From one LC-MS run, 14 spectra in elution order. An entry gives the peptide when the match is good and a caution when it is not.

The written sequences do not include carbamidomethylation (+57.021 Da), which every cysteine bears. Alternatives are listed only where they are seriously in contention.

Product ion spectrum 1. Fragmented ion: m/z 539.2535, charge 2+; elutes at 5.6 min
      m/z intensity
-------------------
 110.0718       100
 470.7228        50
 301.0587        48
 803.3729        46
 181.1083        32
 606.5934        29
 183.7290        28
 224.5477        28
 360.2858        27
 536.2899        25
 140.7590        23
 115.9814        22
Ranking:
* HHAEAGHYR | 70%
* other | 30%
Ions assigned: 110.0718 imm. H; 470.7228 y8²⁺; 803.3729 y7

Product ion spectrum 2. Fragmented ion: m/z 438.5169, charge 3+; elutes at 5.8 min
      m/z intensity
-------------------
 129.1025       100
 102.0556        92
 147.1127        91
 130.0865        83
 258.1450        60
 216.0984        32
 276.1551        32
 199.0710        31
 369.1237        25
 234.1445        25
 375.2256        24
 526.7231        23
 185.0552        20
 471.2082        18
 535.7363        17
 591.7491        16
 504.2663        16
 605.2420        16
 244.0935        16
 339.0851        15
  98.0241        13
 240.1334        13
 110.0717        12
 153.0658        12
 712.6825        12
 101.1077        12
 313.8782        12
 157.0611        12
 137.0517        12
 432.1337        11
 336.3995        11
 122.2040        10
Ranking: no peptide assigned

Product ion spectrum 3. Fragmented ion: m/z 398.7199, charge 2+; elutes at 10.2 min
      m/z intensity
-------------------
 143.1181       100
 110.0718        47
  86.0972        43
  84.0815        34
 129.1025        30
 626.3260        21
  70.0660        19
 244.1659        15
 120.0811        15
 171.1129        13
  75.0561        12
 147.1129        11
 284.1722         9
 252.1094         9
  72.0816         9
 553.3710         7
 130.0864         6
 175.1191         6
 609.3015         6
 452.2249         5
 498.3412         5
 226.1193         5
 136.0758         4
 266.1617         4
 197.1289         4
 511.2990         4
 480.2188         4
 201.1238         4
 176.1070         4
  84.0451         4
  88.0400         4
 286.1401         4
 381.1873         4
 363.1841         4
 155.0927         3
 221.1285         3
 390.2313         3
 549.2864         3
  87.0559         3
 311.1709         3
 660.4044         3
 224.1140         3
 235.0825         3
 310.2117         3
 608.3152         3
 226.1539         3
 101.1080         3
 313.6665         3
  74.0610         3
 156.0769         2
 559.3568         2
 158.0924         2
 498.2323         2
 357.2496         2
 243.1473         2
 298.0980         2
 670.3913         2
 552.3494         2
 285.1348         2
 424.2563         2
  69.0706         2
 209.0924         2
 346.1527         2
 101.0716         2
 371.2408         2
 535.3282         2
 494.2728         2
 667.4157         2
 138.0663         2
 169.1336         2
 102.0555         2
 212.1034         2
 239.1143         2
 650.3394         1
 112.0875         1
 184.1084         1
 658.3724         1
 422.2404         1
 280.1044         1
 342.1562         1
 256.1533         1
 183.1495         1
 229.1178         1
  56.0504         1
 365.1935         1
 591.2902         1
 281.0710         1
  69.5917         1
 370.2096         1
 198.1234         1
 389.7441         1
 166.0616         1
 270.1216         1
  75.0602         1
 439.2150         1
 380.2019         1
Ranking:
* GIDINHK | 65%
* other | 35%
Ions assigned: 143.1181 a2; 110.0718 imm. H; 86.0972 imm. L/I; 84.0815 imm. K-NH3; 129.1025 y1-H2O; 626.3260 y5; 171.1129 b2; 147.1129 y1; 284.1722 y2; 252.1094 internal-NH; 130.0864 y1-NH3; 609.3015 y5-NH3; 266.1617 y2-H2O; 511.2990 y4; 480.2188 internal-DINH; 201.1238 internal-ID-CO; 88.0400 imm. D; 286.1401 b3; 381.1873 y3-NH3; 87.0559 imm. N; 224.1140 internal-NH-CO; 608.3152 y5-H2O; 101.1080 imm. K; 313.6665 y5²⁺; 494.2728 y4-NH3; 256.1533 y4²⁺; 229.1178 internal-ID; 365.1935 internal-INH; 370.2096 y6²⁺; 380.2019 y3-H2O
Likely also present: KNPVLPK, 2+, precursor 398.26. Ions: 243.1473 b2; 244.1659 y2; 357.2496 y3; 552.3494 b5; 553.3710 y5; 667.4157 y6

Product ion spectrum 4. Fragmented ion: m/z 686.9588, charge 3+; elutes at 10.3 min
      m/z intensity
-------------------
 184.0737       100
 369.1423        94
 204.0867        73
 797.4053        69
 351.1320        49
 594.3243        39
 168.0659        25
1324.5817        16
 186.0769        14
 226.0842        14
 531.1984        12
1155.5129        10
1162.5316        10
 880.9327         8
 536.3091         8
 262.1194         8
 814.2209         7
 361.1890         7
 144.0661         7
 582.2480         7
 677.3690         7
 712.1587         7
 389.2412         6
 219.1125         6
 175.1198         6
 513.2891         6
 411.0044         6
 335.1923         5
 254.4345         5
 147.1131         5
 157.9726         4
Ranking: unassigned

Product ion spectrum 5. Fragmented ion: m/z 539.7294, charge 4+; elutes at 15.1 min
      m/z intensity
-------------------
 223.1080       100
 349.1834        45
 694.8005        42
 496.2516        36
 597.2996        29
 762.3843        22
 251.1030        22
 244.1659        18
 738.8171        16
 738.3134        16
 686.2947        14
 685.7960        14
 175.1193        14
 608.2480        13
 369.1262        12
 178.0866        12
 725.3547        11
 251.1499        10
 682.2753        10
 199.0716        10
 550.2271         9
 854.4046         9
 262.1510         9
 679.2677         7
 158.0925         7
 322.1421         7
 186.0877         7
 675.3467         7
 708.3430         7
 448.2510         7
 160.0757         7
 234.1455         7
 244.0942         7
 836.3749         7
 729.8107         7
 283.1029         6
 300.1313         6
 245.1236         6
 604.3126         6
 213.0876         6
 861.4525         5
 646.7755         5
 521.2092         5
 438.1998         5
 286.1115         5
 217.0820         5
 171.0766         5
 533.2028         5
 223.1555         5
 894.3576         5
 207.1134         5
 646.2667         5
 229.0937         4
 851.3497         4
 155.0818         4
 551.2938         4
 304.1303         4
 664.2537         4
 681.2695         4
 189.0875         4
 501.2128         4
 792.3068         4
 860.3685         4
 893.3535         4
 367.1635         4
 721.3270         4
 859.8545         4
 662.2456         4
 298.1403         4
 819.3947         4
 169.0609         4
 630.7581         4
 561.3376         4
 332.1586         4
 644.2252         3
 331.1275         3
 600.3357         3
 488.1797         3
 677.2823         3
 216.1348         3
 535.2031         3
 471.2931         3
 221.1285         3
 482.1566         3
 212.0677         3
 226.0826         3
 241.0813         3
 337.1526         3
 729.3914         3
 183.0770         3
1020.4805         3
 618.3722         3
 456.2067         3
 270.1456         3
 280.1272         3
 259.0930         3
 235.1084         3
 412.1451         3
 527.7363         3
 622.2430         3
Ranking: no peptide assigned

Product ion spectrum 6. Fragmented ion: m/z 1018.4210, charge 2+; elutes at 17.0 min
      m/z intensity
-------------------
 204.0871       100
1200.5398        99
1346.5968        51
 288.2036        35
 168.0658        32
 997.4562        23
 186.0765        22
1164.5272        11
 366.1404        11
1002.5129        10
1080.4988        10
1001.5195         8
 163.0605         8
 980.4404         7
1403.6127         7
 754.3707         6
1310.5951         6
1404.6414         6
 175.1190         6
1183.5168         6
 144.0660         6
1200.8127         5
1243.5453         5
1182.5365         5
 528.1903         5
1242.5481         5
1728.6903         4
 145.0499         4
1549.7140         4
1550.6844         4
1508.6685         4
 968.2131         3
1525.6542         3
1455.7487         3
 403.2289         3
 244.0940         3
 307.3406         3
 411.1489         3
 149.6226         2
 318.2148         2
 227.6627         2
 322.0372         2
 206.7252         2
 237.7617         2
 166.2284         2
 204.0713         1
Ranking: unidentified

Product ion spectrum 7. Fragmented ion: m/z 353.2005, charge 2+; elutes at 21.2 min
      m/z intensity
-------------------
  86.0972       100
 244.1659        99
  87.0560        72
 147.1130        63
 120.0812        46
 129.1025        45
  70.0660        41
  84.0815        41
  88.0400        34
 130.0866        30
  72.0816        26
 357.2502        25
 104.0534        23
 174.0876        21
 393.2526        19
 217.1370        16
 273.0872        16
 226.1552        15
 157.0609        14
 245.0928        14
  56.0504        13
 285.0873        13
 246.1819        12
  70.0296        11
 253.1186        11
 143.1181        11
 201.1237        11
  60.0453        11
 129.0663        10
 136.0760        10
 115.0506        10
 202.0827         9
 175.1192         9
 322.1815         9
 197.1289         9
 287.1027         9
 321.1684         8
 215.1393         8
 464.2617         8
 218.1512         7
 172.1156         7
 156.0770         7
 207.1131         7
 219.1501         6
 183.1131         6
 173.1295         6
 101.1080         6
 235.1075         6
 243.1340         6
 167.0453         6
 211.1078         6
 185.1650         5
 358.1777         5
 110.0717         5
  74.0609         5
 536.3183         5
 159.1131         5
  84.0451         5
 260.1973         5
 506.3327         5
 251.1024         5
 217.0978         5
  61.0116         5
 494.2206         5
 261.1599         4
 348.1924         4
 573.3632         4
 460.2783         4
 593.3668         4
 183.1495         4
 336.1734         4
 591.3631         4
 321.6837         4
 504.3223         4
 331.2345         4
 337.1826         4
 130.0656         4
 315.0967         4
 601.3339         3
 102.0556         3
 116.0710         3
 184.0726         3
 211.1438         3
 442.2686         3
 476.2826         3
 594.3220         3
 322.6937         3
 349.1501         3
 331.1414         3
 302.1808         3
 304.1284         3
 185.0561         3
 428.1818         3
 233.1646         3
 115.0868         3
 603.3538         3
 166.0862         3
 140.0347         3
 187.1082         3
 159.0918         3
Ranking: no peptide assigned

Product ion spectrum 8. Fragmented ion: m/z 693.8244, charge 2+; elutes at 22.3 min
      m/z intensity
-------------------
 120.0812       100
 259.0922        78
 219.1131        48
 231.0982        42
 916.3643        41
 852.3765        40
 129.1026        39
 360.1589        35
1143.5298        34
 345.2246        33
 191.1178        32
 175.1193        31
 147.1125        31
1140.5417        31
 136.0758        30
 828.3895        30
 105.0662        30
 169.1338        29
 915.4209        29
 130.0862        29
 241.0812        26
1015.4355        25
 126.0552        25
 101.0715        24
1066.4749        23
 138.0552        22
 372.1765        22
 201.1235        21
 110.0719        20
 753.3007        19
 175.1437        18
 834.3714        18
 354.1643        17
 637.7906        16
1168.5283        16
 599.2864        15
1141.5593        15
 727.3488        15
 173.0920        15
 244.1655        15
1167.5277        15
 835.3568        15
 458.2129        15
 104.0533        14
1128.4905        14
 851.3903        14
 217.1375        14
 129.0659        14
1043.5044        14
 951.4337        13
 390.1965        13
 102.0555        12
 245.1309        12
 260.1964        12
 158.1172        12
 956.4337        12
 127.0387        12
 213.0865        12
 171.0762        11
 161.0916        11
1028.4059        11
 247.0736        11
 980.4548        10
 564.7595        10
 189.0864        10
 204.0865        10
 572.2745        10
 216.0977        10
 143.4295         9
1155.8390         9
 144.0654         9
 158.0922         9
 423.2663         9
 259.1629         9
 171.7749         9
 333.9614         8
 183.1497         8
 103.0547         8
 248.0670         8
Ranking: no reliable match

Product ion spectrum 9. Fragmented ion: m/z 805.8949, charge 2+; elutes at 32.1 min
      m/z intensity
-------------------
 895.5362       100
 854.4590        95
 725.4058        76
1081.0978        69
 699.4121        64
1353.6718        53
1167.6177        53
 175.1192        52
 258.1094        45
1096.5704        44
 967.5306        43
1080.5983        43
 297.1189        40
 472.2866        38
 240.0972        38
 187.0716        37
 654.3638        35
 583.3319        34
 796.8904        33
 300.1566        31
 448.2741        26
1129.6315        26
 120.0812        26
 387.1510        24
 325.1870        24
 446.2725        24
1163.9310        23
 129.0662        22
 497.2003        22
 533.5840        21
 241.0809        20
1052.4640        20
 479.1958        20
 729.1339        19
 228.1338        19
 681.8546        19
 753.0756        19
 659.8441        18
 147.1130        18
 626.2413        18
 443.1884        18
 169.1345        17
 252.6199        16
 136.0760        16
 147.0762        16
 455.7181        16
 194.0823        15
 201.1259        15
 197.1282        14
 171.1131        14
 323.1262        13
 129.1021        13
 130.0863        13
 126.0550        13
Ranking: no peptide assigned

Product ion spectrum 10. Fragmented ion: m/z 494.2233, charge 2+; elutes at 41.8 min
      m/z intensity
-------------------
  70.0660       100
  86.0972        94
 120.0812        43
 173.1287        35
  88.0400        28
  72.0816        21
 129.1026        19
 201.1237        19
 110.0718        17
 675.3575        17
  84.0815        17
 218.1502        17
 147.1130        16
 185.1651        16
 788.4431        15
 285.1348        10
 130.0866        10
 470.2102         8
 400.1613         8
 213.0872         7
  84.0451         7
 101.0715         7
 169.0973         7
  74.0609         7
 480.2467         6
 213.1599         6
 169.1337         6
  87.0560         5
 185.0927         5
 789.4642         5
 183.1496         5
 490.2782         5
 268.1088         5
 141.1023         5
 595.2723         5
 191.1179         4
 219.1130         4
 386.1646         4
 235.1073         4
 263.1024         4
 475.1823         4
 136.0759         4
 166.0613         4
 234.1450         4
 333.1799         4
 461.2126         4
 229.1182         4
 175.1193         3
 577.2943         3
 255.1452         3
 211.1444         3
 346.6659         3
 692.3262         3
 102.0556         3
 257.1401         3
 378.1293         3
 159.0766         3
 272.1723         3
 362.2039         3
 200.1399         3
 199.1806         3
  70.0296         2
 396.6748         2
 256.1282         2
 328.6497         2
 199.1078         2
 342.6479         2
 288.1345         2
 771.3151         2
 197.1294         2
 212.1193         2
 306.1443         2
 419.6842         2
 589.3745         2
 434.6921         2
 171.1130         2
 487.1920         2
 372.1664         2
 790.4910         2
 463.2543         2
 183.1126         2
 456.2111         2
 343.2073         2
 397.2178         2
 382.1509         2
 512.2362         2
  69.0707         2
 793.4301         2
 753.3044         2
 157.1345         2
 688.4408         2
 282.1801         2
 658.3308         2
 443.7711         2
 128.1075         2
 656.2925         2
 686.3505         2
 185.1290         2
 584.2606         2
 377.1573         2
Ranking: unidentified

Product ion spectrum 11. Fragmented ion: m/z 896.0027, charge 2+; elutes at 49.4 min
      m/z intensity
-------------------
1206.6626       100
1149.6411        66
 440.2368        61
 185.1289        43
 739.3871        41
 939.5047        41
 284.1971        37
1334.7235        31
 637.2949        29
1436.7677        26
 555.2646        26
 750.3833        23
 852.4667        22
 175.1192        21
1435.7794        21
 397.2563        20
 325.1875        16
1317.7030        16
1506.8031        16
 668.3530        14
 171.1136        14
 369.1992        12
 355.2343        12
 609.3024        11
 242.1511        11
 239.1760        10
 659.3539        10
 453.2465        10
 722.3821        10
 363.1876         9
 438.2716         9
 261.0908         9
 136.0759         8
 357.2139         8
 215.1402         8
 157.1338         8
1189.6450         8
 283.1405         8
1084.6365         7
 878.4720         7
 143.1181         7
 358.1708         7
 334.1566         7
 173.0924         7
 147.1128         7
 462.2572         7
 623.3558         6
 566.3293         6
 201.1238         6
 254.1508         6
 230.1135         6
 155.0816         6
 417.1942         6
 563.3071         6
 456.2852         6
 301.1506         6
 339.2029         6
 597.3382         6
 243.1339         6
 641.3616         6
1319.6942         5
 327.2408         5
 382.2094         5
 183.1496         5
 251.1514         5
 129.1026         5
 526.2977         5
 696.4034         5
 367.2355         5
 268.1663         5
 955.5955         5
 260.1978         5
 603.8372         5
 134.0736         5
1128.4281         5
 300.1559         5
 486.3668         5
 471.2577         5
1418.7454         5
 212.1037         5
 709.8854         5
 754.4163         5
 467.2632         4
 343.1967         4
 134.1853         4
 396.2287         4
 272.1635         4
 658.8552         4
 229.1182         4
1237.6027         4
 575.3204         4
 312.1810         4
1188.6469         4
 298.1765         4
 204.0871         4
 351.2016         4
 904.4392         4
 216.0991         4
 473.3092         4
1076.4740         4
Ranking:
* IAVATQGPISIAIDAGHR at M+1 | 90%
Elemental formula: C78H132N24O24
Calculated monoisotopic mass: 1788.9846 Da
Intensity explained: 67%
Ions assigned: 1206.6626 y12; 1149.6411 y11; 440.2368 y4; 185.1289 b2; 739.3871 y7; 939.5047 y9; 284.1971 b3; 1334.7235 y13; 555.2646 y5; 852.4667 y8; 175.1192 y1; 1435.7794 y14; 1317.7030 y13-NH3; 1506.8031 y15; 668.3530 y6; 171.1136 internal-AV; 369.1992 y3; 355.2343 b4; 242.1511 internal-AVA; 659.3539 y13-NH3²⁺; 438.2716 b5-H2O; 157.1338 a2; 1189.6450 y12-NH3; 283.1405 internal-QGP; 143.1181 internal-AV-CO; 358.1708 internal-ATQG; 173.0924 internal-AT; 623.3558 b7-H2O; 566.3293 b6-H2O; 201.1238 internal-IS; 254.1508 internal-VAT-H2O; 230.1135 internal-TQ; 155.0816 internal-GP; 456.2852 b5; 301.1506 internal-ATQ; 641.3616 b7; 327.2408 a4; 268.1663 internal-GPI; 603.8372 y12²⁺; 300.1559 internal-AID; 1418.7454 y14-NH3; 212.1037 internal-TQ-H2O; 343.1967 internal-AVAT; 272.1635 internal-VAT; 658.8552 y13-H2O²⁺; 229.1182 internal-ID; 575.3204 y11²⁺; 312.1810 y2; 1188.6469 y12-H2O; 298.1765 internal-PIS

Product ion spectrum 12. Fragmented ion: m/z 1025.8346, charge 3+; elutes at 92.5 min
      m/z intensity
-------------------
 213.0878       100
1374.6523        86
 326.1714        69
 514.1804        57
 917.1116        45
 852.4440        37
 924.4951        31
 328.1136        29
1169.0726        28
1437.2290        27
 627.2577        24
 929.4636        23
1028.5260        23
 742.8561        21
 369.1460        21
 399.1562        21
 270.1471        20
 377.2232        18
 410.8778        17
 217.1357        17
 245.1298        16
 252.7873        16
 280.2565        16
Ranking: not identified

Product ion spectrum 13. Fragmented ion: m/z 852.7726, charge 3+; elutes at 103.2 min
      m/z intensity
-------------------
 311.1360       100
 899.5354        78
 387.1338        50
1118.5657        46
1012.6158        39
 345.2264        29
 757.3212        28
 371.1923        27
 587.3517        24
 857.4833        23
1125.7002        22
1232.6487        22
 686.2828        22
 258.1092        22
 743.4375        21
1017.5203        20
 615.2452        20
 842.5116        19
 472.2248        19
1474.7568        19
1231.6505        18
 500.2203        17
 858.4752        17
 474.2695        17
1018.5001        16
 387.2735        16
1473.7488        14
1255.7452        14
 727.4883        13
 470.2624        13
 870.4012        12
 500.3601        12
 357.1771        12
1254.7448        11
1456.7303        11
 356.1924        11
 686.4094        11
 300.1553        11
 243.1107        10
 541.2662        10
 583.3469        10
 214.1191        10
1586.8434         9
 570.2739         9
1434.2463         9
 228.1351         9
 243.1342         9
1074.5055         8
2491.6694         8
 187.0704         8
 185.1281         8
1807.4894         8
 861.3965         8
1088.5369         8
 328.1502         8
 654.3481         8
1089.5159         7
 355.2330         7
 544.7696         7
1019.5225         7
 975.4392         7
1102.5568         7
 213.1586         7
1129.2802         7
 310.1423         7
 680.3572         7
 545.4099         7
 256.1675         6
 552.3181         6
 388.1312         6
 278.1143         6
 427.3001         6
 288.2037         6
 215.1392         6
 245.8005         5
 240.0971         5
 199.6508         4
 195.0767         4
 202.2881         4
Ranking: none found
Part of the spectrum fits: VNPTELEQYNIEILGDNLIVIR, 3+, precursor 852.47. Ions: 214.1191 b2; 288.2037 y2; 387.2735 y3; 654.3481 b6; 842.5116 y7; 899.5354 y8; 1012.6158 y9; 1074.5055 b9; 1125.7002 y10; 1254.7448 y11

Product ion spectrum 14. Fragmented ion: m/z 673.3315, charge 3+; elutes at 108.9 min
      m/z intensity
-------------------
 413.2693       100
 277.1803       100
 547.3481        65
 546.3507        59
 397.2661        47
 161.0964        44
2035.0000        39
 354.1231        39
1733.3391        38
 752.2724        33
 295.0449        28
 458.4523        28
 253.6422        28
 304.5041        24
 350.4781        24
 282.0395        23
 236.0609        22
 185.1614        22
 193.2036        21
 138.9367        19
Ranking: unidentified

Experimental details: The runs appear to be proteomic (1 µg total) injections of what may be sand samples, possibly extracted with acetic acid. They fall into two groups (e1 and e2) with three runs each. Proteolysis was carried out with trypsin. Frag. method: HCD.